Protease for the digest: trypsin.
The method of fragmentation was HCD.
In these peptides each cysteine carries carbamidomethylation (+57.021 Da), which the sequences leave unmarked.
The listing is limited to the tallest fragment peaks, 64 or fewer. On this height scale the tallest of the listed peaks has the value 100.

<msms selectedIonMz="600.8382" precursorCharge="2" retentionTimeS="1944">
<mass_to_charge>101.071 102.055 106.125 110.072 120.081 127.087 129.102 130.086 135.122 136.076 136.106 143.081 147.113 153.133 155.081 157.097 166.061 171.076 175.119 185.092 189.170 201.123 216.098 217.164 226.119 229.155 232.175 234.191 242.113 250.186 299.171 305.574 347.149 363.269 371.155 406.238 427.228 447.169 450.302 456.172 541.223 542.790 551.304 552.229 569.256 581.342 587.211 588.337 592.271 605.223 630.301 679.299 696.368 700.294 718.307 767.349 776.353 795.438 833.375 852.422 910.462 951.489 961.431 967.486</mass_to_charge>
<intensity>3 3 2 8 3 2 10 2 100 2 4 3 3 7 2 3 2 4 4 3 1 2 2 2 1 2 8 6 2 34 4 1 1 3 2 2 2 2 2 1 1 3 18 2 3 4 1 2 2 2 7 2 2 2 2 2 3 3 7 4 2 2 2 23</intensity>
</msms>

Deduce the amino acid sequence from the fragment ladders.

The precursor at m/z 600.8382, charge 2+, has a neutral mass of 1199.662 Da.

The y series is read from the C-terminus and starts from water plus a proton (19.018):
y1 153.133: +134.115 = K(+6.02)
y2 250.186: +97.053 = P
y3 363.269: +113.083 = L/I
y4 450.302: +87.033 = S
y5 581.342: +131.040 = M
y6 696.368: +115.026 = D
y7 795.438: +99.070 = V
y8 910.462: +115.024 = D
y9 967.486: +57.024 = G
Delta (MH+ - last y): 233.18 = a gap that this step does not resolve

The b-ion series, read from the N-terminus, with a start of 1.007 (one proton):
b 234.191: +233.184 = a gap that this step does not resolve
b 406.238: +172.047 = a gap, perhaps D + G
b 951.489: +545.251 = a gap that this step does not resolve
Going from the last b ion to the whole peptide (MH+ minus water): 231.17 = a gap that this step does not resolve

That gives <233.184>GDVDMSLPK[Label:13C(6)]; these steps do not settle the rest. Each L may be isoleucine.

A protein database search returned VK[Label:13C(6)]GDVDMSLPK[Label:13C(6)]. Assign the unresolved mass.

VK[Label:13C(6)] weighs 233.184, for the gap of 233.184.
Calculated mass 1199.662 Da; observed 1199.662 Da.

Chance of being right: 0.99
Fragment assignments:
- 135.122: y1-H2O
- 136.106: y1-NH3
- 153.133: y1
- 217.164: b2-NH3
- 232.175: y2-H2O
- 234.191: b2
- 250.186: y2
- 363.269: y3
- 406.238: b4
- 450.302: y4
- 542.790: y10-NH3++
- 551.304: y10++
- 581.342: y5
- 696.368: y6
- 795.438: y7
- 910.462: y8
- 951.489: b9
- 967.486: y9